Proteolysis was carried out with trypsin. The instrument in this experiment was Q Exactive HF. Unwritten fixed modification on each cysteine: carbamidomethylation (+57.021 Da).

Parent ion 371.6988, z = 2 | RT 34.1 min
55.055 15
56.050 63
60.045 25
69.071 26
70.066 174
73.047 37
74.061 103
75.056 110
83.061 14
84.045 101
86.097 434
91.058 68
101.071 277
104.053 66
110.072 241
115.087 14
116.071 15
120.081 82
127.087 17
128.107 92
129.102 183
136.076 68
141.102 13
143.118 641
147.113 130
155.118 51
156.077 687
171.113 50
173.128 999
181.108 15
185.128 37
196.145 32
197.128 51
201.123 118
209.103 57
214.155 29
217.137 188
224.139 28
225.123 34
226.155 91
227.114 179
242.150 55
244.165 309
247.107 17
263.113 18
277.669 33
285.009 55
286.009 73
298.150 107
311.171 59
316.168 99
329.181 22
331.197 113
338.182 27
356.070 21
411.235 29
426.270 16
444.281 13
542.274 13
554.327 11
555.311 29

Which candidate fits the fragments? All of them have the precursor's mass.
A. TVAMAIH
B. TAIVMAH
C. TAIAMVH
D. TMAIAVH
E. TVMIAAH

The answer is E, TVMIAAH.

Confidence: 0.95
Interpreted peaks: a1 = 74.06; L/I immonium = 86.10; M immonium = 104.05; H immonium = 110.07; y1 = 156.08; a2 = 173.13; int IA = 185.13; b2 = 201.12; y2-H2O = 209.10; y2 = 227.11; y3 = 298.15; int MIA = 316.17; y4 = 411.24; y5 = 542.27